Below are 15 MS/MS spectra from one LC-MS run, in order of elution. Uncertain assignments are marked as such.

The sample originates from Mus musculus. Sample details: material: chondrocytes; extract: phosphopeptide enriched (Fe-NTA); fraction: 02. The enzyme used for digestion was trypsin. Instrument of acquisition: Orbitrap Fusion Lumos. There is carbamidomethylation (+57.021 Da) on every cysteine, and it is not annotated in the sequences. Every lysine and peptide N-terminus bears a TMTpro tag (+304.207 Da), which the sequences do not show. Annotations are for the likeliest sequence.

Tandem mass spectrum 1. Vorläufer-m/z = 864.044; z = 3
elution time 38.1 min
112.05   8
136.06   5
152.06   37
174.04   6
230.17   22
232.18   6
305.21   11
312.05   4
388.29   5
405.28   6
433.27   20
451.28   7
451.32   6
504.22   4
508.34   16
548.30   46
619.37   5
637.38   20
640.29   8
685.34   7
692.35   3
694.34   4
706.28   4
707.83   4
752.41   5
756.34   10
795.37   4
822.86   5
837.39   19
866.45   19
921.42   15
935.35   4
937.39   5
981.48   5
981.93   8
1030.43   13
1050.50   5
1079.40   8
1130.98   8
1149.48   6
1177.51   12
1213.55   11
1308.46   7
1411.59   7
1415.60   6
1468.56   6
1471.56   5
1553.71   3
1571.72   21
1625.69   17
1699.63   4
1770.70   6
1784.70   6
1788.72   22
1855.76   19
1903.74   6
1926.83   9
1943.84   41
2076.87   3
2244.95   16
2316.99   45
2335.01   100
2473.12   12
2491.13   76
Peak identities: {"cleaved tag": 305.21, "a1+": 405.28, "b1+": 433.27, "y1+": 451.32, "y2+": 508.34, "b2+": 548.30, "y3-H2O+": 619.37, "y3+": 637.38, "y9-H2O++": 685.34, "b4+": 692.35, "y9++": 694.34, "y4+": 752.41, "b11-H3PO4++": 756.34, "y5+": 866.45, "b6+": 921.42, "y6+": 981.48, "y16-H3PO4++": 1030.43, "y7-H2O+": 1050.50, "y11-H3PO4+": 1571.72, "b14-H3PO4+": 1855.76}
First choice: QN(deam)GSNDS(ph)DRYSDNDEGK
Confidence: 0.90
Mods: deamidation on N2 and phosphorylation on S7
Formula: C88[13C]14H159N26[15N]4O46P
Protein's organism: Mus musculus

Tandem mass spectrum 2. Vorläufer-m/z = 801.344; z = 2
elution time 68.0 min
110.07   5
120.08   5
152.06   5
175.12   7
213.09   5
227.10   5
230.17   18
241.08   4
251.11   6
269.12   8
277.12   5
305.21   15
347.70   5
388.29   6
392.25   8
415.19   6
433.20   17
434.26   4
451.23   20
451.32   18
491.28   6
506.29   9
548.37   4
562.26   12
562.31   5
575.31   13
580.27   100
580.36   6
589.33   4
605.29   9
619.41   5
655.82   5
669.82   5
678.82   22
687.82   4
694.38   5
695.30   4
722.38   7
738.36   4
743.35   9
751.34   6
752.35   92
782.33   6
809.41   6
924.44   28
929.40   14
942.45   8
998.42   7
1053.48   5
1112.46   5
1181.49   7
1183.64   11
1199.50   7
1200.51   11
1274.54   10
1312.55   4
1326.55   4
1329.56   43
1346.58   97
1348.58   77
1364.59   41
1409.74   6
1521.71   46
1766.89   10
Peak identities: {"immonium F": 120.08, "y2-H2O+": 277.12, "cleaved tag": 305.21, "b1+": 392.25, "internal ERE": 415.19, "y3+": 451.23, "b2+": 506.29, "y4-H2O+": 562.26, "b3-H3PO4+": 575.31, "y4+": 580.27, "b8-H3PO4++": 605.29, "b9-H3PO4++": 669.82, "y5+": 695.30, "b4-H3PO4+": 722.38, "precursor-H3PO4++": 752.35, "y6+": 782.33, "b5-H3PO4+": 809.41, "b6-H3PO4+": 924.44, "y7+": 929.40, "y8-H3PO4+": 998.42, "b7-H3PO4+": 1053.48, "y9-H3PO4+": 1112.46}
First choice: SNS(ph)FSDEREF
Confidence: 0.99
Mods: phosphorylation on S3
Formula: C59[13C]7H98N15[15N]2O27P
Protein's organism: Mus musculus
Specificity: one end was not made by the enzyme

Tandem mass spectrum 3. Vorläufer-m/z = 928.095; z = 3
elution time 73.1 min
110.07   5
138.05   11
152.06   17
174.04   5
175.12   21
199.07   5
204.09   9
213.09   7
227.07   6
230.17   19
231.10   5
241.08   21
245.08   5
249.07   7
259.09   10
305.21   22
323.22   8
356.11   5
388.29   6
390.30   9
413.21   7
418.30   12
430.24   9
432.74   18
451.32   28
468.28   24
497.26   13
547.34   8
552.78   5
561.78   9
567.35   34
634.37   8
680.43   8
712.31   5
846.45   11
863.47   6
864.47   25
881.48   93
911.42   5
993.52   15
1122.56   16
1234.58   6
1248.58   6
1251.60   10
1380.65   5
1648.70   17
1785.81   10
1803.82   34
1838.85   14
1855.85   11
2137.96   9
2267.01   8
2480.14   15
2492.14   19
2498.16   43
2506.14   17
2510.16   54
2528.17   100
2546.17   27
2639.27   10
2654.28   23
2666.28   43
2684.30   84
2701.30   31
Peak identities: {"cleaved tag": 305.21, "y1+": 451.32, "y12-NH3++": 911.42, "y12+": 1838.85}
First choice: EEGS(ph)REDLEEEEEQEQK with an M+1 precursor
Confidence: 0.25

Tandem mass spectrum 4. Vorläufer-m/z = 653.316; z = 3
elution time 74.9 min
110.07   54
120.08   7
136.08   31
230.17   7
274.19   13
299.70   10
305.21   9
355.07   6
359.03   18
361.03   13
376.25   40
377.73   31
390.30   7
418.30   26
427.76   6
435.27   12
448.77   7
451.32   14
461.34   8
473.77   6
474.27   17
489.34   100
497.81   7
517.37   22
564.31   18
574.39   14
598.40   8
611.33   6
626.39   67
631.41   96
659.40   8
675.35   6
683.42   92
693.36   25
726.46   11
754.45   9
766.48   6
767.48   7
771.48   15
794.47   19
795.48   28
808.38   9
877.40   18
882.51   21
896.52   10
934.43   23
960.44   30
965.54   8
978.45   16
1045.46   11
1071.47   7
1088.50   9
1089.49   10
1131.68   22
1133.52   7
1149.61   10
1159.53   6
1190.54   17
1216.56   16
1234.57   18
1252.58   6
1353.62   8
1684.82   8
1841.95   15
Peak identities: {"immonium H": 110.07, "immonium F": 120.08, "cleaved tag": 305.21, "b1+": 376.25, "b5++": 377.73, "y3+": 435.27, "a2+": 461.34, "b2+": 489.34, "y4+": 564.31, "a3+": 598.40, "b3+": 626.39, "y5-H2O+": 675.35, "b4+": 683.42, "y5+": 693.36, "a5+": 726.46, "b5+": 754.45, "y6+": 808.38, "y7-H3PO4+": 877.40, "b6+": 882.51, "b7-H2O+": 965.54, "y8-H3PO4+": 978.45, "b8-NH3+": 1133.52, "y11-H3PO4+": 1234.57}
First choice: ALHGAQTS(ph)DEERFL
Confidence: 0.95
Close rivals: ALHGAQT(ph)SDEERFL (0.05)
Same sequence; the site is what is uncertain.
Mods: phosphorylation on S8
Formula: C75[13C]7H130N21[15N]2O30P
Protein's organism: Mus musculus
Specificity: one end was not made by the enzyme

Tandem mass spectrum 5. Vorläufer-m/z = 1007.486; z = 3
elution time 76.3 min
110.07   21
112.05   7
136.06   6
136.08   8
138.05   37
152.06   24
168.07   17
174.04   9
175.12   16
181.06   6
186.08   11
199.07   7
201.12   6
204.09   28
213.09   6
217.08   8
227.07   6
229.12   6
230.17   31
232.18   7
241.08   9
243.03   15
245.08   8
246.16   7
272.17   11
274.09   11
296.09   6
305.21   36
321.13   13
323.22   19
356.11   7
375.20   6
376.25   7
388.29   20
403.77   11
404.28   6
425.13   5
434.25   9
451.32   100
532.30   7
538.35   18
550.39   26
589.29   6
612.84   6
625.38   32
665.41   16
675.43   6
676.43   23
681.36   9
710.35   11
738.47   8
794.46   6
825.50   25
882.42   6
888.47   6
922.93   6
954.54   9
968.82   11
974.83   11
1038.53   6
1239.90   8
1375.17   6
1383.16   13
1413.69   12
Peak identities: {"cleaved tag": 305.21, "b1+": 434.25, "y1+": 451.32, "y2+": 538.35, "b8-H3PO4++": 589.29, "y3+": 625.38, "b10-H3PO4++": 710.35, "y4+": 738.47, "y5+": 825.50, "y6+": 954.54}
First choice: ES(ph)SRSSQEIETSSCLESLSSK with an M+1 precursor
Confidence: 0.25
Close rivals: ESS(ph)RSSQEIETSSCLESLSSK with an M+1 precursor (0.25); ESSRS(ph)SQEIETSSCLESLSSK with an M+1 precursor (0.20); ESSRSS(ph)QEIETSSCLESLSSK with an M+1 precursor (0.15)
Same sequence; the site is what is uncertain.
Protein's organism: Mus musculus

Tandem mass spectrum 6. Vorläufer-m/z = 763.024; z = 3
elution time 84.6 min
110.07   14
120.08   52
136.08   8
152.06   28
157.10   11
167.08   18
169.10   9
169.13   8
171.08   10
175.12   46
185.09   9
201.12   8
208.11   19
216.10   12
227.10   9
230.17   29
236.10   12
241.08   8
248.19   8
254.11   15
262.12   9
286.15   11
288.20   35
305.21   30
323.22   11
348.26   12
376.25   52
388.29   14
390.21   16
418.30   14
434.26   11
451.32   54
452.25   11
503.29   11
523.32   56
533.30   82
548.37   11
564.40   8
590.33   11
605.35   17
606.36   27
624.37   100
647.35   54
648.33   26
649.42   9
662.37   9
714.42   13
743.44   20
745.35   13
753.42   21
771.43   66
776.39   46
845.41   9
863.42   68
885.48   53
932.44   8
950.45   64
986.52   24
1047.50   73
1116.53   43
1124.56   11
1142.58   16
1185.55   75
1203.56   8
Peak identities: {"immonium F": 120.08, "internal PS-CO": 157.10, "internal PS-H2O": 167.08, "y1+": 175.12, "internal PS": 185.09, "internal SL": 201.12, "internal NT": 216.10, "internal FN": 262.12, "y2-NH3+": 286.15, "cleaved tag": 305.21, "a1+": 348.26, "b1+": 376.25, "y3+": 390.21, "y4+": 503.29, "b2+": 523.32, "y5+": 590.33, "b3-H2O+": 606.36, "b3+": 624.37, "y6+": 647.35, "a4+": 743.44, "b4-H2O+": 753.42, "b4+": 771.43, "y7+": 776.39, "y8-H2O+": 845.41, "y8+": 863.42, "b5+": 885.48, "y9-H2O+": 932.44, "y9+": 950.45, "b6+": 986.52, "y10+": 1047.50, "y11-H3PO4+": 1116.53, "b8-H3PO4+": 1142.58, "y12-H3PO4+": 1203.56}
First choice: AFTFNTSS(ph)PSSEGSLSQR
Confidence: 0.80
Close rivals: AFTFNTS(ph)SPSSEGSLSQR (0.20)
Same sequence; the site is what is uncertain.
Protein's organism: Mus musculus

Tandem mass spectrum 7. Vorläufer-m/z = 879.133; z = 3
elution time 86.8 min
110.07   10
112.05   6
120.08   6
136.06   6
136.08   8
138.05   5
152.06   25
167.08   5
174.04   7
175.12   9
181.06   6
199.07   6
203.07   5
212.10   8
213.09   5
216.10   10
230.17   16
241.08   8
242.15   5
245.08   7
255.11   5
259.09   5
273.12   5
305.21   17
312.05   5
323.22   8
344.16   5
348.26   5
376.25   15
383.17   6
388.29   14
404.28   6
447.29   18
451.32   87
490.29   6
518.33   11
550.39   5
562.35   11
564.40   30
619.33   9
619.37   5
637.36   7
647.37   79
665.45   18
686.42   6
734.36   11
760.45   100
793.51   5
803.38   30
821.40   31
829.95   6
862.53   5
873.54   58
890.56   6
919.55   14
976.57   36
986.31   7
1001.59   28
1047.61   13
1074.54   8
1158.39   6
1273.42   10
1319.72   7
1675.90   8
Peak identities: {"internal QS": 216.10, "internal LQ": 242.15, "internal SQG-H2O": 255.11, "internal SQG": 273.12, "cleaved tag": 305.21, "internal QSQ": 344.16, "a1+": 348.26, "b1+": 376.25, "b2+": 447.29, "y1+": 451.32, "b3+": 518.33, "y2+": 564.40, "a4+": 619.37, "b4+": 647.37, "y3+": 665.45, "b5+": 760.45, "y4+": 793.51, "y5-H3PO4+": 862.53, "b6+": 873.54, "y6-H3PO4+": 919.55, "y7-H3PO4+": 976.57, "b7+": 1001.59, "y8-H3PO4+": 1047.61, "y7+": 1074.54, "y11-H3PO4+": 1319.72}
First choice: AAAELLQSQGSQAGGS(ph)QTLK with an M+2 precursor
Confidence: 0.99
Mods: phosphorylation on S16
Formula: C96[13C]14H188N27[15N]4O40P
Protein's organism: Mus musculus

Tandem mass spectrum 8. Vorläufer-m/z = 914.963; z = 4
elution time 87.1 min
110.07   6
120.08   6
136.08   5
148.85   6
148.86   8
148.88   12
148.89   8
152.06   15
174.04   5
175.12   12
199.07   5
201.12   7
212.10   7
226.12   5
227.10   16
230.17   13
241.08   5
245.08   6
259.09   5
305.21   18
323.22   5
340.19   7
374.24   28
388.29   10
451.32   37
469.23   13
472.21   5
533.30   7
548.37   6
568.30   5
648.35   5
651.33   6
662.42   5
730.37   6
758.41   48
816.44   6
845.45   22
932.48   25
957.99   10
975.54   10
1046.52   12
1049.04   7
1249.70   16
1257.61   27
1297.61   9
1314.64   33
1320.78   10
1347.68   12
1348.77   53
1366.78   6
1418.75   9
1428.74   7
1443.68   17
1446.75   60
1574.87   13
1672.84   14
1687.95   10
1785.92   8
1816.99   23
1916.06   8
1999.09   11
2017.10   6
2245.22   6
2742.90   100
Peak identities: {"y1+": 175.12, "internal VT": 201.12, "internal PN": 212.10, "internal PQ": 226.12, "internal PE": 227.10, "cleaved tag": 305.21, "internal PEI": 340.19, "internal PEIE": 469.23, "b1+": 472.21, "y5+": 533.30, "internal PEIEV": 568.30, "b5-H3PO4+": 730.37, "y7+": 758.41, "y8+": 845.45, "y9+": 932.48, "b12++": 957.99, "y10+": 1046.52, "b14-H2O++": 1049.04, "b7-H3PO4+": 1249.70, "y12+": 1257.61, "y13-NH3+": 1297.61, "y13+": 1314.64, "b7+": 1347.68, "b8-H3PO4+": 1348.77, "a8+": 1418.75, "b8-H2O+": 1428.74, "y14+": 1443.68, "b8+": 1446.75, "b10-H3PO4+": 1574.87, "b10+": 1672.84, "b11-H3PO4+": 1687.95, "b11+": 1785.92, "b12-H3PO4+": 1816.99, "b13-H3PO4+": 1916.06, "b14-H3PO4+": 2017.10, "b16-H3PO4+": 2245.22}
First choice: S(ph)PGSN(deam)SKVPEIEVTVEGPNNSSPQTSAVR
Confidence: 0.90
Mods: phosphorylation on S1 and deamidation on N5
Formula: C139[13C]14H253N38[15N]4O58P
Protein's organism: Mus musculus

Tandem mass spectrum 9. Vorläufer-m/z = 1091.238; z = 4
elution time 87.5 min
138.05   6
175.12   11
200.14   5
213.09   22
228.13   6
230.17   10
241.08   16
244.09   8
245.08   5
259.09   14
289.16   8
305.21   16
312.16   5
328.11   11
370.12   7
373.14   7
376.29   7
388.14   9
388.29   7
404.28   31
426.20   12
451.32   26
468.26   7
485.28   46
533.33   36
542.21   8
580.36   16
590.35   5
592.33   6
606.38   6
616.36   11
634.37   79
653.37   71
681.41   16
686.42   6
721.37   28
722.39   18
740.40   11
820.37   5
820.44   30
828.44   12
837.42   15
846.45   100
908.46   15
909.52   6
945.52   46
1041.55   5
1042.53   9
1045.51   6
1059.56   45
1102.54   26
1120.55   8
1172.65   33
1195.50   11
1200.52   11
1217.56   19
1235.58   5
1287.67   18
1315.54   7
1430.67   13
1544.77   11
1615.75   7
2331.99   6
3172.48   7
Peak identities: {"y1+": 175.12, "internal NL-CO": 200.14, "internal PD": 213.09, "internal NL": 228.13, "internal EE-H2O": 241.08, "internal DQ": 244.09, "internal DE": 245.08, "internal EE": 259.09, "y2+": 289.16, "cleaved tag": 305.21, "internal PDV": 312.16, "internal EEE-H2O": 370.12, "internal DQE": 373.14, "a1+": 376.29, "internal EEE": 388.14, "b1+": 404.28, "internal PDVN": 426.20, "y4-NH3+": 468.26, "y4+": 485.28, "b2+": 533.33, "a3+": 606.38, "b3-H2O+": 616.36, "b3+": 634.37, "y6+": 653.37, "y7-H3PO4+": 722.39, "y7+": 820.37, "b5-H2O+": 828.44, "y8-H3PO4+": 837.42, "b5+": 846.45, "y9-H3PO4+": 908.46, "b6+": 945.52, "b7-H2O+": 1041.55, "y10-H3PO4+": 1045.51, "b7+": 1059.56, "y11-H3PO4+": 1102.54, "b8+": 1172.65, "y11+": 1200.52, "b9+": 1287.67, "b11+": 1544.77}
First choice: VETPDVNLDQEEEIQMETDEGQGGVNGHADS(ph)PAPVNR with an M+1 precursor
Confidence: 0.80
Close rivals: VETPDVNLDQEEEIQMET(ph)DEGQGGVN(deam)GHADSPAPVNR (0.15)
Protein's organism: Mus musculus

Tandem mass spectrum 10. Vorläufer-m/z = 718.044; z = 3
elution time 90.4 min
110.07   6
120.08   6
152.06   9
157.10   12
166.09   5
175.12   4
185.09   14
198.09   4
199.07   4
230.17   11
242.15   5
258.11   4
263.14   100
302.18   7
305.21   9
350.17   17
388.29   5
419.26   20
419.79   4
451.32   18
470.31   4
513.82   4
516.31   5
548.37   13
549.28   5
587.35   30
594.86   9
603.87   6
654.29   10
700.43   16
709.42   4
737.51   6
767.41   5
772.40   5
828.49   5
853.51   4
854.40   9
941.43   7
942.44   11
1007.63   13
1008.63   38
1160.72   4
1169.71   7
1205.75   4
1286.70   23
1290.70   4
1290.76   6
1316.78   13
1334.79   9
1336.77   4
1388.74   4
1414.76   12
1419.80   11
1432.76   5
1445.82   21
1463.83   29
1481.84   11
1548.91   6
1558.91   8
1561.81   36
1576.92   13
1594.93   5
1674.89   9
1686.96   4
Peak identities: {"immonium F": 120.08, "internal SP-CO": 157.10, "y1+": 166.09, "internal SP": 185.09, "internal LQ": 242.15, "internal QE": 258.11, "y2+": 263.14, "cleaved tag": 305.21, "y3+": 350.17, "b2++": 419.79, "b3++": 470.31, "b6-H3PO4++": 603.87, "b1+": 737.51, "b8-H2O++": 772.40, "b4-H3PO4+": 1008.63, "b6-H2O+": 1286.70, "b7-H3PO4+": 1334.79, "b7-H2O+": 1414.76, "b7+": 1432.76, "b8-H3PO4+": 1463.83, "b8+": 1561.81, "b9-H3PO4+": 1576.92, "b9+": 1674.89}
First choice: KTTS(ph)PTQELQSPF
Confidence: 0.90
Close rivals: KTTSPT(ph)QELQSPF (0.10)
Same sequence; the site is what is uncertain.
Mods: phosphorylation on S4
Formula: C80[13C]14H153N18[15N]4O32P
Protein's organism: Mus musculus
Specificity: one end was not made by the enzyme

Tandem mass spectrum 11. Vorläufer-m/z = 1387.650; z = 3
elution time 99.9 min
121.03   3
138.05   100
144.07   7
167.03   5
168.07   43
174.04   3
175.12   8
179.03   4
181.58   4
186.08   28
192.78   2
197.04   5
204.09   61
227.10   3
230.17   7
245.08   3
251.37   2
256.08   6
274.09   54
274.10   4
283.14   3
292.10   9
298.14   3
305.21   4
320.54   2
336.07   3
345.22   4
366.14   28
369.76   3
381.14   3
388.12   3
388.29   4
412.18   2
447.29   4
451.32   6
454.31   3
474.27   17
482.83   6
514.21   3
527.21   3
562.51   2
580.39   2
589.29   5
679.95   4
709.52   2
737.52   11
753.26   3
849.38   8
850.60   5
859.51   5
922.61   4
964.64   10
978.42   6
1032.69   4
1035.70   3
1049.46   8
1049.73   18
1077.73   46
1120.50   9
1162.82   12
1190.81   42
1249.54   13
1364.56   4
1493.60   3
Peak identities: {"y1+": 175.12, "internal PAGG": 283.14, "internal PEA": 298.14, "cleaved tag": 305.21, "y3+": 345.22, "internal PAGGE": 412.18, "b3++": 454.31, "y4+": 474.27, "b4++": 482.83, "internal PAGGEN(deam)": 527.21, "y5+": 589.29, "b8++": 679.95, "a1+": 709.52, "b1+": 737.52, "y7+": 849.38, "b2+": 850.60, "b4+": 964.64, "y8+": 978.42, "y9+": 1049.46, "a5+": 1049.73, "b5+": 1077.73, "y10+": 1120.50, "a6+": 1162.82, "b6+": 1190.81, "y11+": 1249.54, "y12+": 1364.56, "y13+": 1493.60}
First choice: KLGGLLPAGGEN(deam)GPEAT(ph)DVSDEDEAAEMEDEAVR
Confidence: 0.85
Mods: deamidation on N12 and phosphorylation on T17
Formula: C158[13C]14H277N40[15N]4O70PS
Protein's organism: Mus musculus

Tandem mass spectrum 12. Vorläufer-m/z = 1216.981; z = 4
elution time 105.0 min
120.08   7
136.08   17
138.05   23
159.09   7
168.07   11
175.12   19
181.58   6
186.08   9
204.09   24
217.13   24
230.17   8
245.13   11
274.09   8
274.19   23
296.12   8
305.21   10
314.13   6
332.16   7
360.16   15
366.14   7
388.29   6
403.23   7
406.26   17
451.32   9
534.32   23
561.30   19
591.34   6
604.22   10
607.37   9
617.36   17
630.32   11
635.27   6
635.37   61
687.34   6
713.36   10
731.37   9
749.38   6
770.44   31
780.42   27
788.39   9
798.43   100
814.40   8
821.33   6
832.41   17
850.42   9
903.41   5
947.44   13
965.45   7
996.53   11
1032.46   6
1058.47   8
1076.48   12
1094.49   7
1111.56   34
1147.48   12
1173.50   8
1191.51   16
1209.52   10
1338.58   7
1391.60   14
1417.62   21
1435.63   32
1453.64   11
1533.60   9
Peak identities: {"immonium F": 120.08, "immonium Y": 136.08, "immonium W": 159.09, "y1+": 175.12, "internal PF-CO": 217.13, "internal PF": 245.13, "y2+": 274.19, "internal PTD-H2O": 296.12, "cleaved tag": 305.21, "internal PTD": 314.13, "internal PFS": 332.16, "internal PFD": 360.16, "y3+": 403.23, "b1+": 406.26, "b2+": 534.32, "y5+": 561.30, "internal PFDED": 604.22, "a3+": 607.37, "b3-H2O+": 617.36, "y6-H3PO4+": 630.32, "internal PFSSTD": 635.27, "b3+": 635.37, "y7-H3PO4+": 731.37, "a4+": 770.44, "b4-H2O+": 780.42, "b4+": 798.43, "y8-H3PO4+": 832.41, "y9-H3PO4+": 947.44, "b6+": 996.53, "y10-H3PO4+": 1076.48, "b7+": 1111.56, "y11-H3PO4+": 1191.51, "y12-H3PO4+": 1338.58, "y13-H3PO4+": 1435.63, "y13+": 1533.60}
First choice: TQTYPTDWS(ph)DDESNNPFSSTDANGDSNPFDEDTTS(ph)GTEVR with an M+1 precursor
Confidence: 0.15
Close rivals: TQTYPTDWSDDES(ph)NNPFSSTDANGDSNPFDEDTTS(ph)GTEVR with an M+1 precursor (0.10); TQTYPTDWSDDESNNPFS(ph)STDANGDSNPFDEDTTS(ph)GTEVR with an M+1 precursor (0.10); TQTYPTDWSDDESNNPFSS(ph)TDANGDSNPFDEDTTS(ph)GTEVR with an M+1 precursor (0.10)
Same sequence; the site is what is uncertain.

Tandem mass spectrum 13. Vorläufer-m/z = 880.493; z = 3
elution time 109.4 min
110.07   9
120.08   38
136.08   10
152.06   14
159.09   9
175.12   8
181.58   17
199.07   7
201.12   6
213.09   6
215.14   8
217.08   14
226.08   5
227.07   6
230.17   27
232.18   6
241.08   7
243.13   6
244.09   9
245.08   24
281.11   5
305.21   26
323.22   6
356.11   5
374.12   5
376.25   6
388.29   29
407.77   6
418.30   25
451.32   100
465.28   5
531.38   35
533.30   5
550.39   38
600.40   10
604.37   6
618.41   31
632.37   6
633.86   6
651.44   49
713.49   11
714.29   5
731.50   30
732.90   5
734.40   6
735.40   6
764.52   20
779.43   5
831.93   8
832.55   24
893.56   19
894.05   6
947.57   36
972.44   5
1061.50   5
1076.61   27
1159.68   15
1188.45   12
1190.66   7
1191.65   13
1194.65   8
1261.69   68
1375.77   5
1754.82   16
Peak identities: {"internal TD-H2O": 199.07, "internal IS": 201.12, "internal LT": 215.14, "internal TD": 217.08, "internal EN-H2O": 226.08, "internal DE-H2O": 227.07, "internal EL": 243.13, "internal EN": 244.09, "internal DE": 245.08, "cleaved tag": 305.21, "internal N(deam)EE-H2O": 356.11, "internal N(deam)EE": 374.12, "b1+": 418.30, "y1+": 451.32, "b2+": 531.38, "y2+": 550.39, "b3-H2O+": 600.40, "b3+": 618.41, "y3+": 651.44, "b4-H2O+": 713.49, "b4+": 731.50, "y4+": 764.52, "b5+": 832.55, "y5+": 893.56, "b6+": 947.57, "b7+": 1076.61, "b8+": 1190.66, "y8+": 1194.65, "b9+": 1261.69}
First choice: LISLTDENALAGN(deam)EELTVK
Confidence: 0.90
Mods: deamidation on N13
Formula: C103[13C]14H197N23[15N]4O40
Protein's organism: Mus musculus

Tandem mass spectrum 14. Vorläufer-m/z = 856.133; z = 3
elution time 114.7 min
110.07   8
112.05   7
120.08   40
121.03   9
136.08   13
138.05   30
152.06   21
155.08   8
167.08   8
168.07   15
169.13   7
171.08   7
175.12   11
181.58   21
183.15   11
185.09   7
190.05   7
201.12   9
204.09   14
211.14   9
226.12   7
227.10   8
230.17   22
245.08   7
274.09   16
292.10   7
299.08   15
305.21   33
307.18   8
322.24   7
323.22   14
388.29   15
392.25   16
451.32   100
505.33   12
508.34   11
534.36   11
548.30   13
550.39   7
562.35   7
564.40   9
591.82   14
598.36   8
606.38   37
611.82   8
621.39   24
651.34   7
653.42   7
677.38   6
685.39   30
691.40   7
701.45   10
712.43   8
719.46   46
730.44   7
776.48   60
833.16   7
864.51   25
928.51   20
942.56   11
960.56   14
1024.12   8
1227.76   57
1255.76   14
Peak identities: {"cleaved tag": 305.21, "b1+": 392.25, "y1+": 451.32, "b2+": 505.33, "y2-CH4SO+": 534.36, "y2+": 598.36, "b3+": 606.38, "y3-CH4SO+": 621.39, "y3+": 685.39, "b4-H2O+": 701.45, "b4+": 719.46, "b5+": 776.48, "y6-CH4SO+": 864.51, "y6+": 928.51, "b7-H2O+": 942.56, "b7+": 960.56, "b10-H3PO4+": 1255.76}
First choice: SLTLGPSLS(ph)LGNISGVSM(ox)K with an M+1 precursor
Confidence: 0.95
Mods: phosphorylation on S9 and oxidation on M18
Formula: C96[13C]14H192N23[15N]4O37PS
Protein's organism: Mus musculus

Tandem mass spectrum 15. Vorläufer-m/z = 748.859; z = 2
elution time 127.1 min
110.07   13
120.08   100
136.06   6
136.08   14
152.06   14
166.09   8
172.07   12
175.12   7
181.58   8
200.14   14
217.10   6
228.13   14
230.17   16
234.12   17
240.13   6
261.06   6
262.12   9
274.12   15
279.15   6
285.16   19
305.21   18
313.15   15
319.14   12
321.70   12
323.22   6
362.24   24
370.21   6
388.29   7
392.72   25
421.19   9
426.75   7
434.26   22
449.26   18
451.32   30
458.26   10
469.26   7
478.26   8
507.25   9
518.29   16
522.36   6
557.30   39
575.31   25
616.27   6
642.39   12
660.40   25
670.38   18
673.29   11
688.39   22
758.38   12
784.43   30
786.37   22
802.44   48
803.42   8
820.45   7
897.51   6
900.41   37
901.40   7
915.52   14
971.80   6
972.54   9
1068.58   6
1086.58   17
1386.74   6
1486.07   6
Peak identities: {"immonium F": 120.08, "y1+": 166.09, "internal GN": 172.07, "internal LN-CO": 200.14, "internal LN": 228.13, "internal NF-CO": 234.12, "internal NF": 262.12, "internal GLN": 285.16, "cleaved tag": 305.21, "y2+": 313.15, "internal GNF": 319.14, "b1+": 362.24, "b3-H3PO4+": 518.29, "b4-H3PO4+": 575.31, "b3+": 616.27, "b4+": 673.29, "b5-H3PO4+": 688.39, "a5+": 758.38, "b5+": 786.37, "b6-H3PO4+": 802.44, "b6+": 900.41, "b7-H3PO4+": 915.52, "b8-H3PO4+": 972.54, "b9-H3PO4+": 1086.58}
First choice: GSS(ph)GLNLGNFF
Confidence: 0.90
Close rivals: GS(ph)SGLNLGNFF (0.10)
Same sequence; the site is what is uncertain.
Mods: phosphorylation on S3
Formula: C58[13C]7H99N14[15N]2O22P
Protein's organism: Mus musculus
Specificity: one end was not made by the enzyme